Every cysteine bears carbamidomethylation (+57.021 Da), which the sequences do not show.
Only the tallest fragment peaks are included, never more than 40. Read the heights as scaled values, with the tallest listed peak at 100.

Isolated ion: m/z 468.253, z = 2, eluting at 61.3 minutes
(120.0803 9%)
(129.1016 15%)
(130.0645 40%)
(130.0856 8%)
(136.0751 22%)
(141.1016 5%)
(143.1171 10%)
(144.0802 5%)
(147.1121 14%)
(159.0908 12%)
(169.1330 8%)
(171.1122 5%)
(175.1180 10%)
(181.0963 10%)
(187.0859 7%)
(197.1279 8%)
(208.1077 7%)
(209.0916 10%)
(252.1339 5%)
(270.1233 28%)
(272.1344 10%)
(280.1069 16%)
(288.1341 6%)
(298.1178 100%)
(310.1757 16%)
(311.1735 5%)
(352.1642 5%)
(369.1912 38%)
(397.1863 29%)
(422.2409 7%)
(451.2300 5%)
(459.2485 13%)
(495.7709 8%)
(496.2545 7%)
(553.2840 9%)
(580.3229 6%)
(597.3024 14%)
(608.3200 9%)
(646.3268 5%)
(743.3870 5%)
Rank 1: QPLTWYK, 0.99
PTMs: none | Theoretical neutral mass: 934.4913 Da | Backbone bonds with an ion: 4 of 6 | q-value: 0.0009 | Neutral mass: 934.491 Da | Order taken from the database: Q1-L3
Fragment matches: 129.10 is y1-H2O | 130.09 is y1-NH3 | 136.08 is Imm-Y | 147.11 is y1 | 159.09 is Imm-W | 208.11 is b2-H2O | 209.09 is b2-NH3 | 310.18 is y2 | 422.24 is b4-H2O | 459.25 is precursor-H2O++ | 496.25 is y3 | 597.30 is y4 | 608.32 is b5-H2O

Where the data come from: The material is from Arabidopsis thaliana. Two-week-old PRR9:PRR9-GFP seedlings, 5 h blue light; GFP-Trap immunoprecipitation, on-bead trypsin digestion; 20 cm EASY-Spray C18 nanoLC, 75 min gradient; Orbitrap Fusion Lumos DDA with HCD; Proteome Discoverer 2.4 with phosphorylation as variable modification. Experimental condition: genotype: PRR9:PRR9-GFP transgenic; material: seedlings; treatment: blue light 40 µmol m-2 s-1; time: 5 h blue light from ZT0 (ZT5); medium: MS medium with 3% sucrose; extract: GFP-Trap immunoprecipitation of PRR9-GFP, on-bead trypsin digest. Digest: trypsin. MS instrument: Orbitrap Fusion Lumos | fragmentation: HCD.